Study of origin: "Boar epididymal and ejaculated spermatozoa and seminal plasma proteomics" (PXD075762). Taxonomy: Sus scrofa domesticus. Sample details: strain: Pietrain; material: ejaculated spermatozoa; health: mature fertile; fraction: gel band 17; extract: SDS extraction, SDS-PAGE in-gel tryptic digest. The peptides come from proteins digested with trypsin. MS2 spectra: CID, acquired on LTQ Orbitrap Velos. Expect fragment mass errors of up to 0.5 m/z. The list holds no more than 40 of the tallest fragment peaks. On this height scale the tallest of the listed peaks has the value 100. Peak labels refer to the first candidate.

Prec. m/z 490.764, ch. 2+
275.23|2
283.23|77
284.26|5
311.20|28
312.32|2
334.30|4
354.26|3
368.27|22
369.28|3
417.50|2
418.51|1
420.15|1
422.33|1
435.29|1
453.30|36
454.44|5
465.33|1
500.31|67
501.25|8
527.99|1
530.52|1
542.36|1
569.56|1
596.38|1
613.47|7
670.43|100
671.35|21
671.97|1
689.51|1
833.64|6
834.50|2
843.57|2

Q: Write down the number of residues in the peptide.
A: A total of 9 residues.

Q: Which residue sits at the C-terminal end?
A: Lysine, i.e. K.

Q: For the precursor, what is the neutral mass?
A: 979.513 Da, the result of (m/z minus 1.00728) times 2.

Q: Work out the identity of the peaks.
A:
275.23 y3 +GAK
500.31 y5 +PQ
613.47 y6 +I
670.43 y7 +G
833.64 y8 +Y
311.20 b2 +FY
368.27 b3 +G
834.50 b8
283.23 a2
453.30 a4
369.28 b3 isotope
501.25 y5 isotope
671.35 y7 isotope

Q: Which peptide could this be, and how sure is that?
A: FYGIPQGAK
Estimated confidence: 0.99
Other contenders: none

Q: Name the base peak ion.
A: m/z 670.43 is assigned as y7, that is, the last 7 residues (GIPQGAK), charge 1+.

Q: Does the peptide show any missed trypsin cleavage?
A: No, none.

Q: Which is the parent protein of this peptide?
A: Seminal plasma sperm motility inhibitor (SPMI, Q28920), residues 128 to 136 (shared; other genes: 7).

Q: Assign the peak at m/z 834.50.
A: m/z 834.50, ion b8, the first 8 residues (FYGIPQGA), charge 1+.